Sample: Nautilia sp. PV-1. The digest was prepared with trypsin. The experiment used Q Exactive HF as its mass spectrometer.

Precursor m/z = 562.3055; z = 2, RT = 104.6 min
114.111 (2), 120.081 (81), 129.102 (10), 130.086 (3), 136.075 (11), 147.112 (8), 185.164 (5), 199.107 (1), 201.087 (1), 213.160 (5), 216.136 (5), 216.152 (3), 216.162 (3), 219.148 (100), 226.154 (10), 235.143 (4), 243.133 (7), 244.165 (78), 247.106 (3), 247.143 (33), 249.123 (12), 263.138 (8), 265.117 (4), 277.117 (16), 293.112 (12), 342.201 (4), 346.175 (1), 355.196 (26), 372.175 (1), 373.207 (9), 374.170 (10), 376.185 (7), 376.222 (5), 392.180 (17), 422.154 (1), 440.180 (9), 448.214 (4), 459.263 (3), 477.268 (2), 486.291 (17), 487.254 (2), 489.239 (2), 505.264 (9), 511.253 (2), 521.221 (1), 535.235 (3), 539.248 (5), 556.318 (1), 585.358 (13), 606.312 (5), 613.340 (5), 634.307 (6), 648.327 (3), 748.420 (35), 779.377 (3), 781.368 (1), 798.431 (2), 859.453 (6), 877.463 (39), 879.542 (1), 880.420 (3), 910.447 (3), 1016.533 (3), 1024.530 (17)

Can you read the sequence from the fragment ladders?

A precursor at m/z 562.3055 with charge 2+ means a neutral mass of 1122.596 Da.

Beginning at water plus a proton (19.018), read the y ions from the C-terminus:
y1 147.112: +128.094 = K
y2 244.165: +97.053 = P
y3 373.207: +129.042 = E
y4 486.291: +113.084 = L/I
y5 585.358: +99.067 = V
y6 748.420: +163.062 = Y
y7 877.463: +129.043 = E
y8 1024.530: +147.067 = F
Last y ion to MH+: 99.07 = V

Beginning at a proton (1.007), read the b ions from the N-terminus:
b2 247.143: +246.136 = a gap that could be F + V
b3 376.185: +129.042 = E
b4 539.248: +163.063 = Y

VFEYVLEPK, calculated mass 1122.596 Da, is the peptide that was matched. The ladders do not distinguish L from I.

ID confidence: 0.99
Annotated peaks:
* 120.081 = imm(F)
* 129.102 = y1-H2O
* 130.086 = y1-NH3
* 136.075 = imm(Y)
* 147.112 = y1
* 185.164 = int. VL-CO
* 213.160 = int. VL
* 219.148 = a2
* 226.154 = y2-H2O
* 235.143 = int. YV-CO
* 243.133 = int. LE
* 244.165 = y2
* 247.143 = b2
* 249.123 = int. FE-CO
* 263.138 = int. YV
* 265.117 = int. EY-CO
* 277.117 = int. FE
* 293.112 = int. EY
* 342.201 = int. VLE
* 355.196 = y3-H2O
* 373.207 = y3
* 374.170 = int. EYV-H2O
* 376.185 = b3
* 376.222 = int. YVL
* 392.180 = int. EYV
* 440.180 = int. FEY
* 486.291 = y4
* 505.264 = int. EYVL
* 511.253 = a4
* 539.248 = b4
* 585.358 = y5
* 748.420 = y6
* 859.453 = y7-H2O
* 877.463 = y7
* 1024.530 = y8